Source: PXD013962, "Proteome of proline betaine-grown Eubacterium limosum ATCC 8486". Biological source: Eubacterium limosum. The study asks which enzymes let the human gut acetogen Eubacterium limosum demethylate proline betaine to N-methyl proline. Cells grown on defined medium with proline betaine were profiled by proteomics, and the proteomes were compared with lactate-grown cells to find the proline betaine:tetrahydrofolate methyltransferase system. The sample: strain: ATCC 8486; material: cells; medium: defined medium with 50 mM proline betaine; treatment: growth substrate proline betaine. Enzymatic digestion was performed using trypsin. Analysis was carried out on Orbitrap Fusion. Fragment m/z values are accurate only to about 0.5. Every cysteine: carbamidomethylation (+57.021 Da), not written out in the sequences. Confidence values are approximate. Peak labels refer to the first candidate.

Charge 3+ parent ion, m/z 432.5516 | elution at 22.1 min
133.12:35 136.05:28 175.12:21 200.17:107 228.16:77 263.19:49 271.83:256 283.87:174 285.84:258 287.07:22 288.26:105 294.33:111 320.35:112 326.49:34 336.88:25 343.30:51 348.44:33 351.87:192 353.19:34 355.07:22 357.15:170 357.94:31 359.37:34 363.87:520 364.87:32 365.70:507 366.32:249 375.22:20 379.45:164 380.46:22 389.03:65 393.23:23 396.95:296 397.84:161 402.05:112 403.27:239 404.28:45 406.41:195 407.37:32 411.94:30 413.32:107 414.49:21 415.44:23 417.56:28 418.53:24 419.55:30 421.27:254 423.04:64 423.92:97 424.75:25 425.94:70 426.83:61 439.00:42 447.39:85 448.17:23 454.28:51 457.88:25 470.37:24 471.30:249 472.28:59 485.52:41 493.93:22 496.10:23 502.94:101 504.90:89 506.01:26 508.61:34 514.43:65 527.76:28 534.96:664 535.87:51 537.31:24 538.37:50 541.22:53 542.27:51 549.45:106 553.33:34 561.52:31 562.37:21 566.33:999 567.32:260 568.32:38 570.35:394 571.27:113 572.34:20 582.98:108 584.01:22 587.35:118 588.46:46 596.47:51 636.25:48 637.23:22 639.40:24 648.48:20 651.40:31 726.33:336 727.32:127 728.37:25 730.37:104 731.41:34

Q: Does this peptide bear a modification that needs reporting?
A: No modifications to list.

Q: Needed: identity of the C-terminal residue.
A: Arginine (R)

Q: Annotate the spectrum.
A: y4 (566.33) | y5(2+) (363.87) | b6(2+) (365.70) | b5 (570.35) | y5 (726.33) | y4 isotope (567.32) | b5(2+) (285.84) | b4 (471.30) | y3 (403.27) | y4(2+) (283.87) | b3 (357.15) | y5 isotope (727.32) | b5 isotope (571.27) | y6(2+) (413.32) | y2 (288.26) | b6 (730.37) | b8(2+) (504.90) | b7(2+) (447.39) | b4 isotope (472.28) | y3 isotope (404.28) | b6 isotope (731.41) | Y immonium (136.05) | y1 (175.12)

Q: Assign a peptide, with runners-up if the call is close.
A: {"KLDNVCYDIR": 0.99}

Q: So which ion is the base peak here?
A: m/z 566.33 = y4; the last 4 residues (YDIR), charge 1+.

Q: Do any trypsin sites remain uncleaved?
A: 1 skipped, after K1.